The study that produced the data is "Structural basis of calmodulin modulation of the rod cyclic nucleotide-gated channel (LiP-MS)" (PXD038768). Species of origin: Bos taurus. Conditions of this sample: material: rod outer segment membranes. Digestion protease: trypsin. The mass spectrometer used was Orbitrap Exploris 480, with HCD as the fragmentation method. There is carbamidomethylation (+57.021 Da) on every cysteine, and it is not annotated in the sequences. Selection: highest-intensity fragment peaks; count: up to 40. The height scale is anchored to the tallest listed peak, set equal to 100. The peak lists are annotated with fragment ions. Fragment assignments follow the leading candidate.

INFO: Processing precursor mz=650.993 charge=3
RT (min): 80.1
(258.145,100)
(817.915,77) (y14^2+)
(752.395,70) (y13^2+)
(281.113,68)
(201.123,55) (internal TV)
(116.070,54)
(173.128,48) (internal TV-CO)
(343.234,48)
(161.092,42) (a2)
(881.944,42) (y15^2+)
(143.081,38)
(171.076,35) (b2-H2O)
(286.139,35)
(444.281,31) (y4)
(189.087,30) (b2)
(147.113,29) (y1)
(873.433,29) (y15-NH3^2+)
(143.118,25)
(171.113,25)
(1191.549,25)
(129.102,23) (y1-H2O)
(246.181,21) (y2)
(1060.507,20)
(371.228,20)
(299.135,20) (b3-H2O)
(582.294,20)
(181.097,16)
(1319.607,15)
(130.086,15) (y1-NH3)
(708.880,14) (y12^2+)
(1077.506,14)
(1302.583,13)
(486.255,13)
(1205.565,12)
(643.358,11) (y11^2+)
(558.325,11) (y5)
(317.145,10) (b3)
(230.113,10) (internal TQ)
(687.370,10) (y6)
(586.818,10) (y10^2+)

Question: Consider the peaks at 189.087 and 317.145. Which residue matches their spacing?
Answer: The gap equals 128.058 and corresponds to glutamine (Q), which has a residue mass of 128.059.

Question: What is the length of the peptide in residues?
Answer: Number of residues: 17.

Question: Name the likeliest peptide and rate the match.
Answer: STQMSMIRDTLENPTVK (98%)

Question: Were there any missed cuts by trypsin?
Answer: 1: after R8.

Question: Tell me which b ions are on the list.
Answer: b2 and b3.